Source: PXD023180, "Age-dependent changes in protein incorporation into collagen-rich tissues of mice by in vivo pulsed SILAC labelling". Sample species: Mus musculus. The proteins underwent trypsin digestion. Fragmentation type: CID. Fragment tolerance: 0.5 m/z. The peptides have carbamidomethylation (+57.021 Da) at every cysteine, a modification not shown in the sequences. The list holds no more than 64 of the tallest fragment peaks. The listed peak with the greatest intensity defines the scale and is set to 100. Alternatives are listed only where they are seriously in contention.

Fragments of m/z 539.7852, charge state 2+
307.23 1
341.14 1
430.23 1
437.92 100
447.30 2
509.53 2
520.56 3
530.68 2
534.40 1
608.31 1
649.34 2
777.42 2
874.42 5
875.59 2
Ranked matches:
#1 GFPGADGVAGPK[Label:13C(6)] - fairly confident
Calculated mass: 1077.5550 Da
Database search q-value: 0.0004
Organism: Mus musculus
Precursor neutral mass: 1077.556 Da
Assigned peaks:
307.23 1 y3
341.14 1 b4-H2O
430.23 1 b5
437.92 100 y10++
447.30 2 ?
509.53 2 ?
520.56 3 ?
530.68 2 ?
534.40 1 ?
608.31 1 ?
649.34 2 ?
777.42 2 ?
874.42 5 y10
875.59 2 y10 13C